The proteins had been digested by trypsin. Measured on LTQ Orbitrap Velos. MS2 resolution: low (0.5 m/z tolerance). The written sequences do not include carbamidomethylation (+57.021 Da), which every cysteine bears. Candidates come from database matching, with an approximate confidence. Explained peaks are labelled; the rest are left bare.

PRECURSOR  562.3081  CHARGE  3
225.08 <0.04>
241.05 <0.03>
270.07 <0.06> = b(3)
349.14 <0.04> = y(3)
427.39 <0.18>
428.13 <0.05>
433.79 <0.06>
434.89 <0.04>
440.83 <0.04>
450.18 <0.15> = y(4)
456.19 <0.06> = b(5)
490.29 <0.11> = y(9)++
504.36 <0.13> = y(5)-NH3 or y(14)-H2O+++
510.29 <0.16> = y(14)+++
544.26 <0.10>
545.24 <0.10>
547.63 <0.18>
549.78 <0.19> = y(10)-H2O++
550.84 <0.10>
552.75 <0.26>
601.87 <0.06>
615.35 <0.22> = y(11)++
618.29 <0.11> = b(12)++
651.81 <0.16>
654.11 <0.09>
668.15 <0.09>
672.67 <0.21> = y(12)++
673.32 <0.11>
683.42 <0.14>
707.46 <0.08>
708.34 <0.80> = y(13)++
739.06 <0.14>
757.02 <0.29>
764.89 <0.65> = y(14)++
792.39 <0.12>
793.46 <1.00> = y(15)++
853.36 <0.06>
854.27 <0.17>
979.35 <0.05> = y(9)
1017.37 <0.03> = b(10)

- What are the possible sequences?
  VGLADLHPDVFATAPR(+6.02) (secure)

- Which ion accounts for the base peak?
  m/z 793.46 is labelled y(15)++, which refers to the last 15 residues (GLADLHPDVFATAPR), charge 2+.